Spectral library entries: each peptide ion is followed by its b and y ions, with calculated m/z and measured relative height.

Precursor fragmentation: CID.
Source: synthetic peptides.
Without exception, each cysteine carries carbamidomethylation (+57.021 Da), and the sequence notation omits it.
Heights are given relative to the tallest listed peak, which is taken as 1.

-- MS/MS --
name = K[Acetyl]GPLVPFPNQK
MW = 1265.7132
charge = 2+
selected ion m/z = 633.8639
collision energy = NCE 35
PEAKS
{228.134, 0.020} (b2)
{325.187, 0.010} (b3)
{438.271, 0.080} (b4)
{486.267, 0.130} (y4)
{520.300, 0.100} (y9^2)
{537.340, 0.580} (b5)
{730.388, 1.000} (y6)
{781.461, 0.090} (b7)
{829.457, 0.110} (y7)
{1039.594, 0.080} (y9)
{1096.615, 0.010} (y10)
{1120.615, 0.010} (b10)

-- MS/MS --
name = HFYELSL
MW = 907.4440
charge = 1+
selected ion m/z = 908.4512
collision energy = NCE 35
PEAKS
{285.135, 0.150} (b2)
{332.218, 0.010} (y3)
{448.198, 0.130} (b3)
{577.241, 0.400} (b4)
{624.324, 0.100} (y5)
{690.325, 1.000} (b5)
{771.392, 0.030} (y6)
{777.357, 0.580} (b6)

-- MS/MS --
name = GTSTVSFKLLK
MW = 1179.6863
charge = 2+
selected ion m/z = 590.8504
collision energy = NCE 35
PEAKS
{260.197, 0.070} (y2)
{347.156, 0.030} (b4)
{368.242, 0.010} (y6^2)
{373.281, 0.130} (y3)
{417.776, 0.100} (y7^2)
{446.225, 0.040} (b5)
{468.300, 0.190} (y8^2)
{501.376, 0.090} (y4)
{511.816, 0.780} (y9^2)
{517.798, 0.010} (b10^2)
{533.257, 0.050} (b6)
{562.340, 0.100} (y10^2)
{648.444, 0.200} (y5)
{680.325, 0.020} (b7)
{735.476, 1.000} (y6)
{808.420, 0.020} (b8)
{834.545, 0.320} (y7)
{921.504, 0.140} (b9)
{935.592, 0.190} (y8)
{1022.624, 0.130} (y9)
{1034.588, 0.250} (b10)

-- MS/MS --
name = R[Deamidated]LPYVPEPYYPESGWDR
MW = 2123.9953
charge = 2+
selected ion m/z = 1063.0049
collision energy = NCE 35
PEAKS
{531.293, 0.020} (b4)
{586.754, 0.040} (y9^2)
{620.279, 0.020} (y5)
{630.361, 0.120} (b5)
{635.280, 0.010} (y10^2)
{748.328, 0.070} (y12^2)
{797.862, 0.040} (y13^2)
{846.374, 0.210} (y7)
{856.456, 0.030} (b7)
{927.920, 0.940} (y15^2)
{984.462, 0.080} (y16^2)
{1009.437, 0.070} (y8)
{1116.572, 0.010} (b9)
{1269.553, 0.160} (y10)
{1279.636, 0.080} (b10)
{1398.596, 0.010} (y11)
{1495.649, 1.000} (y12)
{1594.717, 0.070} (y13)
{1854.833, 0.060} (y15)

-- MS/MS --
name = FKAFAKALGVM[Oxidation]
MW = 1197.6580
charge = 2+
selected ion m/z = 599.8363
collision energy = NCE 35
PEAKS
{265.122, 0.030} (y2)
{276.171, 0.340} (b2)
{322.143, 0.090} (y3)
{347.208, 0.140} (b3)
{435.227, 0.080} (y4)
{439.268, 0.010} (b8^2)
{467.779, 0.010} (b9^2)
{494.276, 0.110} (b4)
{506.264, 0.080} (y5)
{517.313, 0.220} (b10^2)
{526.302, 0.100} (y10^2)
{565.313, 0.100} (b5)
{634.359, 0.140} (y6)
{693.408, 0.090} (b6)
{705.396, 0.260} (y7)
{764.445, 0.060} (b7)
{852.465, 0.390} (y8)
{877.529, 0.250} (b8)
{923.502, 1.000} (y9)
{934.551, 0.050} (b9)
{1033.619, 0.320} (b10)

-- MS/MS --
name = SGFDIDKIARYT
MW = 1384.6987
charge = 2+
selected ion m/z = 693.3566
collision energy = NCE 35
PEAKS
{283.129, 0.030} (y2)
{292.129, 0.060} (b3)
{376.227, 0.030} (y6^2)
{407.156, 0.270} (b4)
{433.740, 0.030} (y7^2)
{439.230, 0.130} (y3)
{474.245, 0.050} (b9^2)
{490.282, 0.100} (y8^2)
{510.267, 0.420} (y4)
{520.240, 0.170} (b5)
{547.796, 0.160} (y9^2)
{552.296, 0.480} (b10^2)
{621.330, 0.240} (y10^2)
{623.351, 0.420} (y5)
{633.828, 1.000} (b11^2)
{635.267, 0.200} (b6)
{649.841, 0.220} (y11^2)
{751.446, 0.530} (y6)
{763.362, 0.050} (b7)
{866.473, 0.570} (y7)
{876.446, 0.220} (b8)
{947.483, 0.110} (b9)
{979.557, 0.210} (y8)
{1094.584, 0.130} (y9)
{1103.584, 0.040} (b10)

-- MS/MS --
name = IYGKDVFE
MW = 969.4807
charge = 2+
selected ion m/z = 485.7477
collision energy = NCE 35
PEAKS
{148.060, 0.030} (y1)
{277.155, 0.230} (b2)
{295.129, 0.060} (y2)
{412.221, 0.030} (b7^2)
{429.206, 0.060} (y7^2)
{637.319, 0.010} (y5)
{676.366, 0.080} (b6)
{694.341, 1.000} (y6)
{823.435, 0.160} (b7)
{857.404, 0.170} (y7)

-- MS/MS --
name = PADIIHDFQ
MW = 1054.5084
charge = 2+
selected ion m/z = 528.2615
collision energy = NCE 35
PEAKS
{169.097, 0.140} (b2)
{284.124, 0.550} (b3)
{294.145, 0.390} (y2)
{324.179, 0.020} (b6^2)
{381.693, 0.490} (b7^2)
{386.703, 0.010} (y6^2)
{397.208, 0.520} (b4)
{409.172, 0.160} (y3)
{455.227, 0.440} (b8^2)
{479.735, 0.030} (y8^2)
{510.292, 0.620} (b5)
{546.231, 0.870} (y4)
{647.351, 0.580} (b6)
{659.315, 0.470} (y5)
{762.378, 0.540} (b7)
{772.399, 0.230} (y6)
{887.426, 0.830} (y7)
{909.446, 1.000} (b8)
{958.463, 0.280} (y8)

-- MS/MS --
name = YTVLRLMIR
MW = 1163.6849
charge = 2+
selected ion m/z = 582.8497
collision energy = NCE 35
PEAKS
{175.119, 0.237} (y1)
{265.118, 0.105} (b2)
{288.203, 0.066} (y2)
{344.718, 0.026} (y5^2)
{364.187, 0.039} (b3)
{401.260, 0.105} (y6^2)
{419.243, 0.171} (y3)
{439.252, 0.026} (b7^2)
{450.794, 0.092} (y7^2)
{477.271, 0.039} (b4)
{495.794, 0.026} (b8^2)
{501.318, 0.118} (y8^2)
{532.328, 0.474} (y4)
{633.372, 0.211} (b5)
{688.429, 0.026} (y5)
{746.456, 0.132} (b6)
{801.513, 0.039} (y6)
{877.496, 0.434} (b7)
{900.581, 0.039} (y7)
{990.581, 1.000} (b8)
{1001.629, 0.013} (y8)